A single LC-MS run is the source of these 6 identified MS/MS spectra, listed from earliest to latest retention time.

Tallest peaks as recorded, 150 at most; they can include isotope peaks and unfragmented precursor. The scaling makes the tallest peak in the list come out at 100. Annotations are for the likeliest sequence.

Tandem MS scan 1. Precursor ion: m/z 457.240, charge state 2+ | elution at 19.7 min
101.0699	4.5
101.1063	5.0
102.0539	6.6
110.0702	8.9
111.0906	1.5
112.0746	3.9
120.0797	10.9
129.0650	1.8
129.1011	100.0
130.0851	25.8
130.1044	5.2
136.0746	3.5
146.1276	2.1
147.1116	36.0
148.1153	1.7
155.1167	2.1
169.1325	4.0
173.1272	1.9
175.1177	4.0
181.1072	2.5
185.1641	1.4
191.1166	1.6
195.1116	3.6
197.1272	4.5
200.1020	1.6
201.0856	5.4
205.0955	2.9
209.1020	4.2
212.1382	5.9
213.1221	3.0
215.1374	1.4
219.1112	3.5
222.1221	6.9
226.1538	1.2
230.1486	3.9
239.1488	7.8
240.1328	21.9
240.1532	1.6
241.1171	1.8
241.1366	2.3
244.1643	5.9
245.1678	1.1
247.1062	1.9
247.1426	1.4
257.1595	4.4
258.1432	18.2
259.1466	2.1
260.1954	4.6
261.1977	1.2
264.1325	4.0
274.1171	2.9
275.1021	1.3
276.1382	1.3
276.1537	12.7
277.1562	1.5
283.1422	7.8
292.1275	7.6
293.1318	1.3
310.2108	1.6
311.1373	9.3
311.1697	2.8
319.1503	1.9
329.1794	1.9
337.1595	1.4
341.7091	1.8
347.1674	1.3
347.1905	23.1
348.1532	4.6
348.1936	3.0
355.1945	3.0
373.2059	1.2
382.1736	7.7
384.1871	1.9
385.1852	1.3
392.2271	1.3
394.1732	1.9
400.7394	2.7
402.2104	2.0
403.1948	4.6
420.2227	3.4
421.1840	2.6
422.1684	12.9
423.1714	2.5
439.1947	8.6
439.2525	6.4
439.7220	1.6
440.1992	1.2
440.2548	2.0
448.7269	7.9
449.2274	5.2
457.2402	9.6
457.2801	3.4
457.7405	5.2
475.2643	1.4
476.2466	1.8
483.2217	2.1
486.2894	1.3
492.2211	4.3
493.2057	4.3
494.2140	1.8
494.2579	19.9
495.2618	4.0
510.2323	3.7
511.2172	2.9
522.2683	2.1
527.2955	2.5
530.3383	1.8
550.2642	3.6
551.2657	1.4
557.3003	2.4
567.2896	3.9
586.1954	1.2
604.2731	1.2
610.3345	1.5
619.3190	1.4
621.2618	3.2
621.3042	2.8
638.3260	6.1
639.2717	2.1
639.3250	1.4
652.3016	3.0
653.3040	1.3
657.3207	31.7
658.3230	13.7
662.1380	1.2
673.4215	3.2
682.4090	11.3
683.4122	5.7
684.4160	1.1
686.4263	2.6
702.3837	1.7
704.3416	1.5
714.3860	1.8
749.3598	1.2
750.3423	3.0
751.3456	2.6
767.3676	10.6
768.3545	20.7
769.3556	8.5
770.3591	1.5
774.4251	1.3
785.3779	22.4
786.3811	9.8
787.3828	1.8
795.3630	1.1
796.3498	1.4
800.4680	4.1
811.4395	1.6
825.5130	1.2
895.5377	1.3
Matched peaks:
- 147.1116: y1 +K
- 276.1537: y2 +E
- 347.1905: y3 +A
- 494.2579: y4 +F
- 657.3207: y5 +Y
- 785.3779: y6 +Q
- 257.1595: b2 +KQ
- 420.2227: b3 +Y
- 567.2896: b4 +F
- 638.3260: b5 +A
- 767.3676: b6 +E
- 384.1871: b6++
- 129.1011: y1-H2O
- 130.0851: y1-NH3
- 258.1432: y2-H2O
- 329.1794: y3-H2O
- 476.2466: y4-H2O
- 768.3545: y6-NH3
- 239.1488: b2-H2O
- 240.1328: b2-NH3
- 402.2104: b3-H2O
- 403.1948: b3-NH3
- 550.2642: b4-NH3
- 621.3042: b5-NH3
- 749.3598: b6-H2O
- 750.3423: b6-NH3
- 101.1063: a1
- 392.2271: a3
- 610.3345: a5
- 448.7269: parent-NH3++
- 457.2402: parent++
- 191.1166: internal FA-CO
- 201.0856: internal AE
- 219.1112: internal FA
- 264.1325: internal QY-CO
- 283.1422: internal YF-CO
- 292.1275: internal QY
- 311.1373: internal YF
- 348.1532: internal FAE
- 382.1736: internal YFA
- 439.1947: internal QYF
- 510.2323: internal QYFA
- 511.2172: internal YFAE
- 101.0699: immonium Q
- 102.0539: immonium E
- 120.0797: immonium F
- 136.0746: immonium Y
- 130.1044: y1-H2O isotope
- 148.1153: y1 isotope
- 240.1532: b2-H2O isotope
- 241.1366: b2-NH3 isotope
- 259.1466: y2-H2O isotope
- 277.1562: y2 isotope
- 293.1318: internal QY isotope
- 348.1936: y3 isotope
- 440.1992: internal QYF isotope
- 449.2274: parent-NH3++ isotope
- 457.7405: parent++ isotope
- 495.2618: y4 isotope
- 551.2657: b4-NH3 isotope
- 639.3250: b5 isotope
- 658.3230: y5 isotope
- 751.3456: b6-NH3 isotope
- 769.3556: y6-NH3 isotope
- 770.3591: y6-NH3 2nd isotope
- 786.3811: y6 isotope
- 787.3828: y6 2nd isotope
Top candidate: KQYFAEK, 0.99

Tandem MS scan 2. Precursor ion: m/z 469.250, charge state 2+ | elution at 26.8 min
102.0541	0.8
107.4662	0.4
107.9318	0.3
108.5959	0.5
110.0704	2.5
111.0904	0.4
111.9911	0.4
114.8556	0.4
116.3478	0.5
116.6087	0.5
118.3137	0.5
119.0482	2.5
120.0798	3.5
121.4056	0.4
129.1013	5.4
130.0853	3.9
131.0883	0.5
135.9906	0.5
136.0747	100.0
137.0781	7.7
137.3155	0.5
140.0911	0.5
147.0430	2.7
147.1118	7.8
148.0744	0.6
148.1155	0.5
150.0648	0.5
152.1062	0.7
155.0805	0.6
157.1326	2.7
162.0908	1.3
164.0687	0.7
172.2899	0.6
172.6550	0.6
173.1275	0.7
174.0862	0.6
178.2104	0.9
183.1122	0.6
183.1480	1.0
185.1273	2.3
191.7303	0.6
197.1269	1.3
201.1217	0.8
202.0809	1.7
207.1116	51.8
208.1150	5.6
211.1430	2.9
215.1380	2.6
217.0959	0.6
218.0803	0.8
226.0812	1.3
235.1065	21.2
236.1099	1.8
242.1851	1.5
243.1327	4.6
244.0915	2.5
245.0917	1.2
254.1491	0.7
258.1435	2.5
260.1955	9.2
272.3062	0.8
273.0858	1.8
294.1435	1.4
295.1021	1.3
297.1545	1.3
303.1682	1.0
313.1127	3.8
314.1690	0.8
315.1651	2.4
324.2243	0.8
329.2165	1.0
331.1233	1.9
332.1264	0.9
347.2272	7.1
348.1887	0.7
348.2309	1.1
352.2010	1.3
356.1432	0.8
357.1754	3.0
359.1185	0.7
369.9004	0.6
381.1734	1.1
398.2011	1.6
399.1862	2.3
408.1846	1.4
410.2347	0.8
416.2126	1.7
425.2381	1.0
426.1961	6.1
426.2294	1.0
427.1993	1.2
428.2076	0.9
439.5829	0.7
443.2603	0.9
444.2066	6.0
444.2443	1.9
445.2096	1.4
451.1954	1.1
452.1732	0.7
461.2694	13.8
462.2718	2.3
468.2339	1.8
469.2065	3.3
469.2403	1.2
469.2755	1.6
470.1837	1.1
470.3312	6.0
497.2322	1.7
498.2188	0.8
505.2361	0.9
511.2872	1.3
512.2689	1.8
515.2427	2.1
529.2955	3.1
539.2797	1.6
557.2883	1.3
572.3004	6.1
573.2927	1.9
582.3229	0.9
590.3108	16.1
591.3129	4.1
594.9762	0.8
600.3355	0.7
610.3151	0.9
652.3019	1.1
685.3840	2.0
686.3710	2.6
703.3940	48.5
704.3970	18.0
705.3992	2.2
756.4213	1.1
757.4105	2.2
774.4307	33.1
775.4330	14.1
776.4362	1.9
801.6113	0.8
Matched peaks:
- 147.1118: y1 +K
- 260.1955: y2 +L
- 347.2272: y3 +S
- 461.2694: y4 +N
- 590.3108: y5 +E
- 703.3940: y6 +L
- 352.2010: y6++
- 774.4307: y7 +A
- 235.1065: b2 +YA
- 348.1887: b3 +L
- 129.1013: y1-H2O
- 130.0853: y1-NH3
- 242.1851: y2-H2O
- 329.2165: y3-H2O
- 443.2603: y4-H2O
- 444.2443: y4-NH3
- 572.3004: y5-H2O
- 685.3840: y6-H2O
- 686.3710: y6-NH3
- 756.4213: y7-H2O
- 757.4105: y7-NH3
- 217.0959: b2-H2O
- 207.1116: a2
- 157.1326: internal AL-CO
- 173.1275: internal SL-CO
- 174.0862: internal NS-CO
- 183.1122: internal SL-H2O
- 185.1273: internal AL
- 201.1217: internal SL
- 202.0809: internal NS
- 215.1380: internal LE-CO
- 226.0812: internal EN-H2O
- 243.1327: internal LE
- 244.0915: internal EN
- 297.1545: internal NSL-H2O
- 313.1127: internal ENS-H2O
- 314.1690: internal ALE
- 315.1651: internal NSL
- 331.1233: internal ENS
- 357.1754: internal LEN
- 444.2066: internal LENS
- 102.0541: immonium E
- 136.0747: immonium Y
- 131.0883: y1-NH3 isotope
- 137.0781: immonium Y isotope
- 148.1155: y1 isotope
- 208.1150: a2 isotope
- 236.1099: b2 isotope
- 332.1264: internal ENS isotope
- 348.2309: y3 isotope
- 445.2096: internal LENS isotope
- 462.2718: y4 isotope
- 591.3129: y5 isotope
- 704.3970: y6 isotope
- 705.3992: y6 2nd isotope
- 775.4330: y7 isotope
- 776.4362: y7 2nd isotope
Top candidate: YALENSLK, 0.99

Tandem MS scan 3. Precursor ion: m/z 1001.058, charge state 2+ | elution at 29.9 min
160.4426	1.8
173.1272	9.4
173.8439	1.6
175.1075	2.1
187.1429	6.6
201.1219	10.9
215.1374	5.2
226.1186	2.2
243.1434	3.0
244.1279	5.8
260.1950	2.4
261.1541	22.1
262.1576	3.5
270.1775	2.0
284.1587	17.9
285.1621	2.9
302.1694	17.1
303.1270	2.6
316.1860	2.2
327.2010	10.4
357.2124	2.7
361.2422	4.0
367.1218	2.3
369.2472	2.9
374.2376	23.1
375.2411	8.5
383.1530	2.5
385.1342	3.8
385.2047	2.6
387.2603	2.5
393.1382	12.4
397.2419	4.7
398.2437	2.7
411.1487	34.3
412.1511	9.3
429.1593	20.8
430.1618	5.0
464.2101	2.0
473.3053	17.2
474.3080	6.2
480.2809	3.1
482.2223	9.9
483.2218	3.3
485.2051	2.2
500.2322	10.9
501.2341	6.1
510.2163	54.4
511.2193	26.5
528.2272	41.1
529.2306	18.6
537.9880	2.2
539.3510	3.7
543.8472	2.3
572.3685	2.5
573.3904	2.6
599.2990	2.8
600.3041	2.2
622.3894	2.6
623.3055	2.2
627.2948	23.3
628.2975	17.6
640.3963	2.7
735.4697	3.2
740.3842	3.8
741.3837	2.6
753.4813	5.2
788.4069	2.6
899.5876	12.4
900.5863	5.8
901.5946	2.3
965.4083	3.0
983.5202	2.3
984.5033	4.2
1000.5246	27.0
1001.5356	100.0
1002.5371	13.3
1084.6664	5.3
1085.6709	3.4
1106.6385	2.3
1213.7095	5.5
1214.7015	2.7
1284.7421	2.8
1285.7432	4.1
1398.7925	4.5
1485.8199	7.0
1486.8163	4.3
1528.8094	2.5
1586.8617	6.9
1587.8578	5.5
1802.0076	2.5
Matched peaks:
- 260.1950: y2 +IK
- 361.2422: y3 +T
- 573.3904: y5 +VL
- 899.5876: y8 +PTK
- 1084.6664: y10 +GQ
- 1213.7095: y11 +E
- 1284.7421: y12 +A
- 1398.7925: y13 +N
- 1485.8199: y14 +S
- 1586.8617: y15 +T
- 201.1219: b2 +TV
- 302.1694: b3 +T
- 788.4069: b8
- 284.1587: b3-H2O
- 397.2419: b4-H2O
- 173.1272: a2
- 303.1270: internal TSN
- 316.1860: internal TIT
- 327.2010: internal PTK
- 539.3510: internal PTKVL
- 640.3963: internal PTKVLT
- 285.1621: b3-H2O isotope
- 398.2437: b4-H2O isotope
- 900.5863: y8 isotope
- 901.5946: y8 2nd isotope
- 1085.6709: y10 isotope
- 1285.7432: y12 isotope
- 1486.8163: y14 isotope
- 1587.8578: y15 isotope
Top candidate: TVTITSNAEGQPTKVLTIK, 0.99

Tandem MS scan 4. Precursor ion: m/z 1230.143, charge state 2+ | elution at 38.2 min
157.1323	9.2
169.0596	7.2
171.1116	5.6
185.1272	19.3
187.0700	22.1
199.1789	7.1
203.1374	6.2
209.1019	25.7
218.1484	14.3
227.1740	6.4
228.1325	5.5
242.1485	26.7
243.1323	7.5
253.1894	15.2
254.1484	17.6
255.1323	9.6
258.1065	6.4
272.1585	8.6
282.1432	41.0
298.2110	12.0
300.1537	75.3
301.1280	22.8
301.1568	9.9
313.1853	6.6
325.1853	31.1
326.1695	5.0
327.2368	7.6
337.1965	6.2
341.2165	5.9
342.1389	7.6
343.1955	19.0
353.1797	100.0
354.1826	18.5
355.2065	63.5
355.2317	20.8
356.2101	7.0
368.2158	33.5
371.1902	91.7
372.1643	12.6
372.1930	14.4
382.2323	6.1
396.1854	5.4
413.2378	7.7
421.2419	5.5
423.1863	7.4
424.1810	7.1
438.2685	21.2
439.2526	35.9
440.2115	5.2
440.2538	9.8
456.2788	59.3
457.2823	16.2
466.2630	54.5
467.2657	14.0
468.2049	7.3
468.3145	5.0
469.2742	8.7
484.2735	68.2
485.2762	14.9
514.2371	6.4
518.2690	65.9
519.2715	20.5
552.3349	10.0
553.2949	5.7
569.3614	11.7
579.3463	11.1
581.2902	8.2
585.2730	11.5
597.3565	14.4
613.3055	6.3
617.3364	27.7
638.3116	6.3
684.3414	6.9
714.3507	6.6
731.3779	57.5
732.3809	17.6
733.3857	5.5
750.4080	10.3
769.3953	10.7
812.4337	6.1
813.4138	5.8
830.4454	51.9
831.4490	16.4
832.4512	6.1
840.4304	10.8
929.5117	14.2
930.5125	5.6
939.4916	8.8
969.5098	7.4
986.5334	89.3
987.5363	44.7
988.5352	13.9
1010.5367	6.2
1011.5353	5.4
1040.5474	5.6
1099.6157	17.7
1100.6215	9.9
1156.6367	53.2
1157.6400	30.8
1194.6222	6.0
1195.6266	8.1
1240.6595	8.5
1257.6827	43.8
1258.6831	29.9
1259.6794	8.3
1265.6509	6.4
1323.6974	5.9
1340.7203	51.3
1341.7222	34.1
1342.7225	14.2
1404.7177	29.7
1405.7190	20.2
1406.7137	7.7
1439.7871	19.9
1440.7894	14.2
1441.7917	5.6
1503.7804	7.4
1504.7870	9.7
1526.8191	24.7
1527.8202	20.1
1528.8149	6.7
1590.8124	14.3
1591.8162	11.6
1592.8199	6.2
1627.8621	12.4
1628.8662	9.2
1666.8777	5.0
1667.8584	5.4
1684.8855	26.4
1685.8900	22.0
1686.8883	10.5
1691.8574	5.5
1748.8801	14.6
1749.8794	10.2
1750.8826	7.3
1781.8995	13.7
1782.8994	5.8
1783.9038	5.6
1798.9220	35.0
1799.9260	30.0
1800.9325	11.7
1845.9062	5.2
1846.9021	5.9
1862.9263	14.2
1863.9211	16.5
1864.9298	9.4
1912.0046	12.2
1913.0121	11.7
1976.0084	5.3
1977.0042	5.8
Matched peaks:
- 218.1484: y2 +AK
- 355.2065: y3 +H
- 518.2690: y4 +Y
- 617.3364: y5 +V
- 731.3779: y6 +N
- 830.4454: y7 +V
- 929.5117: y8 +V
- 986.5334: y9 +G
- 1099.6157: y10 +I
- 1156.6367: y11 +G
- 1257.6827: y12 +T
- 1404.7177: y13 +M[+15.9949]
- 1503.7804: y14 +V
- 1590.8124: y15 +S
- 1691.8574: y16 +T
- 1748.8801: y17 +G
- 1862.9263: y18 +N
- 1976.0084: y19 +I
- 187.0700: b2 +EG
- 300.1537: b3 +L
- 371.1902: b4 +A
- 484.2735: b5 +L
- 597.3565: b6 +I
- 337.1965: y3-H2O
- 714.3507: y6-NH3
- 813.4138: y7-NH3
- 969.5098: y9-NH3
- 1240.6595: y12-NH3
- 1340.7203: y13-CH4SO
- 1439.7871: y14-CH4SO
- 1526.8191: y15-CH4SO
- 1627.8621: y16-CH4SO
- 1684.8855: y17-CH4SO
- 1798.9220: y18-CH4SO
- 1845.9062: y18-NH3
- 1912.0046: y19-CH4SO
- 169.0596: b2-H2O
- 282.1432: b3-H2O
- 353.1797: b4-H2O
- 466.2630: b5-H2O
- 579.3463: b6-H2O
- 750.4080: b8-H2O
- 272.1585: a3
- 343.1955: a4
- 456.2788: a5
- 569.3614: a6
- 157.1323: internal LA-CO
- 171.1116: internal GL
- 185.1272: internal LA
- 199.1789: internal LI-CO
- 209.1019: internal HA
- 227.1740: internal LI
- 228.1325: internal IN
- 242.1485: internal GLA
- 298.2110: internal LAL
- 301.1280: internal YH
- 313.1853: internal VVN
- 341.2165: internal LIN
- 355.2317: internal GLAL
- 372.1643: internal YHA
- 514.2371: internal NVYH
- 301.1568: b3 isotope
- 354.1826: b4-H2O isotope
- 356.2101: y3 isotope
- 372.1930: b4 isotope
- 457.2823: a5 isotope
- 467.2657: b5-H2O isotope
- 485.2762: b5 isotope
- 519.2715: y4 isotope
- 732.3809: y6 isotope
- 733.3857: y6 2nd isotope
- 831.4490: y7 isotope
- 832.4512: y7 2nd isotope
- 930.5125: y8 isotope
- 987.5363: y9 isotope
- 988.5352: y9 2nd isotope
- 1100.6215: y10 isotope
- 1157.6400: y11 isotope
- 1258.6831: y12 isotope
- 1259.6794: y12 2nd isotope
- 1341.7222: y13-CH4SO isotope
- 1342.7225: y13-CH4SO 2nd isotope
- 1405.7190: y13 isotope
- 1406.7137: y13 2nd isotope
- 1440.7894: y14-CH4SO isotope
- 1441.7917: y14-CH4SO 2nd isotope
- 1504.7870: y14 isotope
- 1527.8202: y15-CH4SO isotope
- 1528.8149: y15-CH4SO 2nd isotope
- 1591.8162: y15 isotope
- 1592.8199: y15 2nd isotope
- 1628.8662: y16-CH4SO isotope
- 1685.8900: y17-CH4SO isotope
- 1686.8883: y17-CH4SO 2nd isotope
- 1749.8794: y17 isotope
- 1750.8826: y17 2nd isotope
- 1799.9260: y18-CH4SO isotope
- 1800.9325: y18-CH4SO 2nd isotope
- 1846.9021: y18-NH3 isotope
- 1863.9211: y18 isotope
- 1864.9298: y18 2nd isotope
- 1913.0121: y19-CH4SO isotope
- 1977.0042: y19 isotope
Top candidate: EGLALINGTSVM[+15.9949]TGIGVVNVYHAK, 0.99

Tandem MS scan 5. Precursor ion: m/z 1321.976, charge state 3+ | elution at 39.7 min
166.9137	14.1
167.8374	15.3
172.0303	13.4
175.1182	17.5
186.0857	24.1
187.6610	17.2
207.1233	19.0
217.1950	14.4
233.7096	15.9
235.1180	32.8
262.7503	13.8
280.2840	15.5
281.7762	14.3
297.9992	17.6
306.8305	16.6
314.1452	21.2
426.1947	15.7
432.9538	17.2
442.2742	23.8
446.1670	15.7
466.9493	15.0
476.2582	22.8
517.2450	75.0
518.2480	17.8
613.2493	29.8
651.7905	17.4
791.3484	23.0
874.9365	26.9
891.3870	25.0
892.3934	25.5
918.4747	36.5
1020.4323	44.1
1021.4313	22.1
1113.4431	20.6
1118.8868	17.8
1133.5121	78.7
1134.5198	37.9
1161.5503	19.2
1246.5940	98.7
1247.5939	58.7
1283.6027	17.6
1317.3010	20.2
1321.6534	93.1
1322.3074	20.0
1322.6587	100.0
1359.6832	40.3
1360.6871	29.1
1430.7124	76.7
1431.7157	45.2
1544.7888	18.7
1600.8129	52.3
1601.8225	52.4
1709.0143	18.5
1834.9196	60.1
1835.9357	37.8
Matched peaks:
- 175.1182: y1 +R
- 517.2450: y4 +NNN
- 891.3870: y8
- 1020.4323: y9 +E
- 1133.5121: y10 +I
- 1246.5940: y11 +L
- 1359.6832: y12 +I
- 1430.7124: y13 +A
- 1600.8129: y15 +GI
- 1834.9196: y17 +PH
- 186.0857: b2 +NA
- 613.2493: b6-NH3
- 207.1233: internal PH-CO
- 235.1180: internal PH
- 476.2582: internal PHGIA
- 518.2480: y4 isotope
- 892.3934: y8 isotope
- 1021.4313: y9 isotope
- 1134.5198: y10 isotope
- 1247.5939: y11 isotope
- 1360.6871: y12 isotope
- 1431.7157: y13 isotope
- 1601.8225: y15 isotope
- 1835.9357: y17 isotope
Top candidate: NASNKDTANYKEILFEGYAPHGIAILIETASDNNNR, 0.90

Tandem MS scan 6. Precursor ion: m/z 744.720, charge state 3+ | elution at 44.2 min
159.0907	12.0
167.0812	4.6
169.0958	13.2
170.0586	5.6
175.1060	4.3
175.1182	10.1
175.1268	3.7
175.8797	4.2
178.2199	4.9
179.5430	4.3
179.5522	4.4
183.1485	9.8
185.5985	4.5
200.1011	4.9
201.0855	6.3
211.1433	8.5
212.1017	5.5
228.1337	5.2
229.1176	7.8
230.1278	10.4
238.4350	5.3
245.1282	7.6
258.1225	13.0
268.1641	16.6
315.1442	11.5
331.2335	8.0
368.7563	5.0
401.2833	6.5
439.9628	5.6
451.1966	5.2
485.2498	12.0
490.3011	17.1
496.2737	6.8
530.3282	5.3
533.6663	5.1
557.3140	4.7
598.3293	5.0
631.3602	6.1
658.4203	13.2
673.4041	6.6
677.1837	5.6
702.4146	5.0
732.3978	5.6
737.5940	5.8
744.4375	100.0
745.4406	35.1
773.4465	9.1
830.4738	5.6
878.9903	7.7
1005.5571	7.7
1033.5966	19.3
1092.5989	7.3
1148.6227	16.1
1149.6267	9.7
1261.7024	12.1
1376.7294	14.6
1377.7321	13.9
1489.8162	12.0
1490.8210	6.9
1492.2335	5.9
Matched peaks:
- 175.1182: y1 +R
- 401.2833: y3 +LL
- 530.3282: y4 +E
- 658.4203: y5 +K
- 773.4465: y6 +D
- 1033.5966: y8 +FI
- 1148.6227: y9 +D
- 1261.7024: y10 +L
- 631.3602: y10++
- 1376.7294: y11 +D
- 1489.8162: y12 +I
- 830.4738: y14++ +AV
- 878.9903: y15++ +P
- 200.1011: b3 +AGA
- 268.1641: internal PAV
- 496.2737: internal PAVID
- 1149.6267: y9 isotope
- 1377.7321: y11 isotope
- 1490.8210: y12 isotope
Top candidate: AGAEM[+15.9949]PAVIDLDFIDKELLR, 0.99

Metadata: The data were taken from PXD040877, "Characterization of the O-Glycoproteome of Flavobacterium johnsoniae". The sample under study is from Flavobacterium johnsoniae UW101. The sample: strain: UW101; material: soluble fraction; extract: SDS-PAGE gel bands, trypsin digest. enzyme=trypsin. The mass spectrometer used for acquisition was Orbitrap Fusion Lumos.